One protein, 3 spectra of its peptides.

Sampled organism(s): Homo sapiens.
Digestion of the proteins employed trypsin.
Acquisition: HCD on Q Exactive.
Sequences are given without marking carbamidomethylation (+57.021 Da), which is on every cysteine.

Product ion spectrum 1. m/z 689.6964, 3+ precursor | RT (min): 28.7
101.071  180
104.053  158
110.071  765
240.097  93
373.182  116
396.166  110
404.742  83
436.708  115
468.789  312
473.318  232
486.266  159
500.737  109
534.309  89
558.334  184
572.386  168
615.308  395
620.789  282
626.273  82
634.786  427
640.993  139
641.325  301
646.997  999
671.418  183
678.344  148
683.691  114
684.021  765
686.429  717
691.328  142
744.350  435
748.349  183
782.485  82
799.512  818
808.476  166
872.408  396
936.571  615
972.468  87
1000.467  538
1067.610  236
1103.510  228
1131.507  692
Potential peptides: {"RSELEEQQMHLNVGLRK": "99%"}
Identified fragments: imm. Q at 101.071, imm. M at 104.053, imm. H at 110.071, b3 at 373.182, b7^2 at 436.708, y8^2 at 468.789, y4 at 473.318, b4 at 486.266, b8^2 at 500.737, y9^2 at 534.309, y5 at 572.386, b5 at 615.308, b10-NH3^2 at 626.273, b10^2 at 634.786, precursor-H2O^3 at 683.691, precursor-NH3^3 at 684.021, y6 at 686.429, b11^2 at 691.328, b6 at 744.350, b12^2 at 748.349, y7-NH3 at 782.485, y7 at 799.512, b7 at 872.408, y8 at 936.571, a8 at 972.468, b8 at 1000.467, y9 at 1067.610, a9 at 1103.510, b9 at 1131.507

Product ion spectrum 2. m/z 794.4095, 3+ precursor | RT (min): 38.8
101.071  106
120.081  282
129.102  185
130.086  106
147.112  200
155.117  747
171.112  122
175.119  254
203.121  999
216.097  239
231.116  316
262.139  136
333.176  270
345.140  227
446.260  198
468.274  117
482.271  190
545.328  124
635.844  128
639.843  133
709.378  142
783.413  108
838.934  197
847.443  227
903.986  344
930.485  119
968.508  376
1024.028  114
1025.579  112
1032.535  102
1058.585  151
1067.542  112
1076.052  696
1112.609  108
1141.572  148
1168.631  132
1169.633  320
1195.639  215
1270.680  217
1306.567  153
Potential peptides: {"VMSQEIQEQLHKQQEVIADK": "99%"}
Identified fragments: imm. Q at 101.071, y1-H2O at 129.102, y1-NH3 at 130.086, y1 at 147.112, a2 at 203.121, internal SQ at 216.097, b2 at 231.116, y2 at 262.139, y3 at 333.176, internal SQE at 345.140, y4 at 446.260, y5 at 545.328, y13^2 at 783.413, y14-NH3^2 at 838.934, y14^2 at 847.443, y15^2 at 903.986, y8 at 930.485, y16^2 at 968.508, y17-NH3^2 at 1024.028, y17^2 at 1032.535, y9 at 1058.585, y18-NH3^2 at 1067.542, y18^2 at 1076.052, y19^2 at 1141.572, y10 at 1195.639

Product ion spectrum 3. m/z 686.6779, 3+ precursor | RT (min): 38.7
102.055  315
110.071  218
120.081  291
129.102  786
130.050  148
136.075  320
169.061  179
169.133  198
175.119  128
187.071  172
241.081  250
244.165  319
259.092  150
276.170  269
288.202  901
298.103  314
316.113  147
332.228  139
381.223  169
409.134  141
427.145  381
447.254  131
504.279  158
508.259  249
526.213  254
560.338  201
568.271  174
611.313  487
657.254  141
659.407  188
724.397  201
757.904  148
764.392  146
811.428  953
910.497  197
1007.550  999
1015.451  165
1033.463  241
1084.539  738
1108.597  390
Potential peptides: {"EGEEVMFKTPVSITEHPK": "99%"}
Identified fragments: a1 at 102.055, imm. H at 110.071, imm. F at 120.081, y1-H2O at 129.102, b2-H2O at 169.061, b2 at 187.071, internal EE-H2O at 241.081, y2 at 244.165, internal EE at 259.092, internal FK at 276.170, b3-H2O at 298.103, b3 at 316.113, y3 at 381.223, b4-H2O at 427.145, y9^2 at 504.279, internal MFKT at 508.259, b5-H2O at 526.213, y5 at 611.313, b6-H2O at 657.254, y6 at 724.397, y13^2 at 757.904, y7 at 811.428, y8 at 910.497, y9 at 1007.550, b9-H2O at 1033.463, y10 at 1108.597

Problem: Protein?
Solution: Cytoplasmic dynein 1 heavy chain 1 (DYNC1H1, Q14204).